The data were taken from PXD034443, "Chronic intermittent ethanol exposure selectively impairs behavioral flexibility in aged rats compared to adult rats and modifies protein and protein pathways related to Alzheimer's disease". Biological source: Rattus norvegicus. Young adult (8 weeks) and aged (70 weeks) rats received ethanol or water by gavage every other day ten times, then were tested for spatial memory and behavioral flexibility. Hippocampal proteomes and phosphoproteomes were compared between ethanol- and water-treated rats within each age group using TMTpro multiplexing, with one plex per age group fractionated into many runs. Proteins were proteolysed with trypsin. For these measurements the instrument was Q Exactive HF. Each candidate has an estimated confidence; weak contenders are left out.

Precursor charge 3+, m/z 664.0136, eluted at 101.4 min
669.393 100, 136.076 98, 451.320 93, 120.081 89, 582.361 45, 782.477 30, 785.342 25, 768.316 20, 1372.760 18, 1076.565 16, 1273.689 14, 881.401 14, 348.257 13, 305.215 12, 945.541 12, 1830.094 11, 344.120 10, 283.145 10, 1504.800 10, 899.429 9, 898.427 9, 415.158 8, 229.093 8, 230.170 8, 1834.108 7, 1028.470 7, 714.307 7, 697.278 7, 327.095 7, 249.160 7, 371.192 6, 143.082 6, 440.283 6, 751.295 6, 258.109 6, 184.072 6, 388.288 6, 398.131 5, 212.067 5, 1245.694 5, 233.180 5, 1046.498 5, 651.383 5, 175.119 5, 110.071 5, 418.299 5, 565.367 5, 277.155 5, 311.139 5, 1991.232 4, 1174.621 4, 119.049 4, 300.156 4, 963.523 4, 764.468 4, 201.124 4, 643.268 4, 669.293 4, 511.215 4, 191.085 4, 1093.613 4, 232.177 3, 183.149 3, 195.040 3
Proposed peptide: NNDALDAALFYLSMK(+304.21)
Match confidence: 0.99
Modifications: a TMTpro tag on K15
Chemical formula: C83[13C]7H141N19[15N]2O27S
Error: -0.6 ppm
Share of listed intensity explained: 78%
Backbone bonds with an ion: 12 of 14
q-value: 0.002
Protein match: Dmx-like 2 (Dmxl2, F1M3W5)
Taxon: Rattus norvegicus
Neutral mass: 1989.019 Da
Order taken from the database: L5-D6
Assignments:
120.08 → F immonium
136.08 → Y immonium
143.08 → internal-AA
201.12 → internal-LS
212.07 → b2-NH3
229.09 → b2
249.16 → internal-YL-CO
258.11 → internal-DAA
277.16 → internal-YL
283.15 → internal-FY-CO
300.16 → internal-DAL
305.22 → tag ion
311.14 → internal-FY
327.10 → b3-NH3
344.12 → b3
371.19 → internal-ALDA
398.13 → b4-NH3
415.16 → b4
451.32 → y1
511.22 → b5-NH3
582.36 → y2
643.27 → b6
651.38 → y3-H2O
669.39 → y3
697.28 → b7-NH3
714.31 → b7
764.47 → y4-H2O
768.32 → b8-NH3
782.48 → y4
785.34 → b8
881.40 → b9-NH3
898.43 → b9
899.43 → b9+i
945.54 → y5
1028.47 → b10-NH3